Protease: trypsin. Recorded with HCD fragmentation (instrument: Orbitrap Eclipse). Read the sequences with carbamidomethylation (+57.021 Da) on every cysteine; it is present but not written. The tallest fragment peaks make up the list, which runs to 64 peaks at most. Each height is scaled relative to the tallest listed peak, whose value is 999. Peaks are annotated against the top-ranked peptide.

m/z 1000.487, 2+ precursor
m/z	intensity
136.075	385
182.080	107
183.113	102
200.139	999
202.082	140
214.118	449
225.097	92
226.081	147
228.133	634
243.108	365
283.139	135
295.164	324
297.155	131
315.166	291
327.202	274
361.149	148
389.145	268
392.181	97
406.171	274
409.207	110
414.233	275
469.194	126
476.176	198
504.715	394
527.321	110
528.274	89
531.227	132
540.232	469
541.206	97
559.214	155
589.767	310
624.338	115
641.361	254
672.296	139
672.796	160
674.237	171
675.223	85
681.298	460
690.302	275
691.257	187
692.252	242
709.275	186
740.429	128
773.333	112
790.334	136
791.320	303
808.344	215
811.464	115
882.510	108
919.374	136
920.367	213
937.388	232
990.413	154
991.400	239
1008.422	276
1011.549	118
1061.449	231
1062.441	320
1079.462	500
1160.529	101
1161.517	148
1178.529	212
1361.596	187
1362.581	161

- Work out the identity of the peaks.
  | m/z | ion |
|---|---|
| 182.080 | y1 |
| 295.164 | y2 |
| 409.207 | y3 |
| 243.108 | b2 |
| 406.171 | b3 |
| 709.275 | b6 |
| 808.344 | b7 |
| 937.388 | b8 |
| 1008.422 | b9 |
| 1079.462 | b10 |
| 1178.529 | b11 |
| 392.181 | y3-17 |
| 225.097 | b2-18 |
| 226.081 | b2-17 |
| 389.145 | b3-17 |
| 476.176 | b4-17 |
| 692.252 | b6-17 |
| 790.334 | b7-18 |
| 791.320 | b7-17 |
| 919.374 | b8-18 |
| 920.367 | b8-17 |
| 990.413 | b9-18 |
| 991.400 | b9-17 |
| 1061.449 | b10-18 |
| 1062.441 | b10-17 |
| 1160.529 | b11-18 |
| 1361.596 | b13-18 |
| 1362.581 | b13-17 |
| 200.139 | internal NL-28 |
| 202.082 | internal NS |
| 214.118 | internal VN |
| 228.133 | internal NL |
| 297.155 | internal NSL-18 |
| 315.166 | internal NSL |
| 327.202 | internal LVN |
| 414.233 | internal VNSL |
| 136.075 | imm Y |

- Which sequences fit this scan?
  QNYSTDVEAAVNSLVNLY, very high, 99%

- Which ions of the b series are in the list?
  b2, b3, b6, b7, b8, b9, b10 and b11.

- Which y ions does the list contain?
  y1, y2 and y3.

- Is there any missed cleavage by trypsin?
  No site was missed.

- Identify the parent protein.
  Ferritin light chain (FTL, P02792), residues 7 to 24.